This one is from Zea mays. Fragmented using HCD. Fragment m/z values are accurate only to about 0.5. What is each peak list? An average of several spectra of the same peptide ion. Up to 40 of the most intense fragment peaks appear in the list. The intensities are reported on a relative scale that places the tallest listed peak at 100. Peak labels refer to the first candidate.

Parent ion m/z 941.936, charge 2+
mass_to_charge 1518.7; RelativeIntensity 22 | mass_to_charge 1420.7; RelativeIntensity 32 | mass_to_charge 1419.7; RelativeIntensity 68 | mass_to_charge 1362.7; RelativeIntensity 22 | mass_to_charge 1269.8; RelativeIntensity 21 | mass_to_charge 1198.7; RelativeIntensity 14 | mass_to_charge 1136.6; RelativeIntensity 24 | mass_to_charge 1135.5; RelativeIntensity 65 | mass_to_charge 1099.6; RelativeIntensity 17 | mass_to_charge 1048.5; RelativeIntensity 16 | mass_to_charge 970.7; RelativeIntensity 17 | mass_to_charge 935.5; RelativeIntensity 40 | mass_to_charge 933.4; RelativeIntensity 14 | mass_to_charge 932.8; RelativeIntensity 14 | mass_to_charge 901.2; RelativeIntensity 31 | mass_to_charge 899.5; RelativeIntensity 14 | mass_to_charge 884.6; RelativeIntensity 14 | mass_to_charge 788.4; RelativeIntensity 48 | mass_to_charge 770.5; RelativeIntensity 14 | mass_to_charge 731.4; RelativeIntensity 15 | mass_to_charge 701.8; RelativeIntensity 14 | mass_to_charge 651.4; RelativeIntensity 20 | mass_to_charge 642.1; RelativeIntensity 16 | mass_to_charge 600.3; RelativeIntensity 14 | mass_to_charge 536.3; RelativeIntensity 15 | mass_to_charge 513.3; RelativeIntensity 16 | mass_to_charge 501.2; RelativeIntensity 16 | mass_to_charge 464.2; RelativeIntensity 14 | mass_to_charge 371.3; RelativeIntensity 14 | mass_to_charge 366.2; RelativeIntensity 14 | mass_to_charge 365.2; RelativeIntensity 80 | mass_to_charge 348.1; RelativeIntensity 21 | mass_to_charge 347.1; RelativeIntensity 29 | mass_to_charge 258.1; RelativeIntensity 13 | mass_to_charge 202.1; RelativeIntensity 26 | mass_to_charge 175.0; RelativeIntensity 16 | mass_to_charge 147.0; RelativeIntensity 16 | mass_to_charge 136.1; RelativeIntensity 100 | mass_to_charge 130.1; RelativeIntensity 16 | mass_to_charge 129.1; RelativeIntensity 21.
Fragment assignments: 147.0 is y1 | 536.3 is y4 | 651.4 is y5 | 788.4 is y6 | 935.5 is y7 | 1048.5 is y8 | 1135.5 is y9 | 1362.7 is y11 | 1419.7 is y12 | 1518.7 is y13 | 202.1 is b2 | 365.2 is b3 | 464.2 is b4 | 129.1 is y1-18 | 258.1 is y2-18 | 770.5 is y6-18 | 347.1 is b3-18 | 731.4 is b7-17 | 932.8 is precursor-18^2 | 136.1 is imm. Y | 366.2 is b3 isotope | 1136.6 is y9 isotope | 1420.7 is y12 isotope
Call: NSYVGNISLFHDMEEK, confident, 99%
Modified residues: none | Chemical formula: C82H123N21O28S | Calculated mass: 1881.8567 Da | Explained intensity: 72%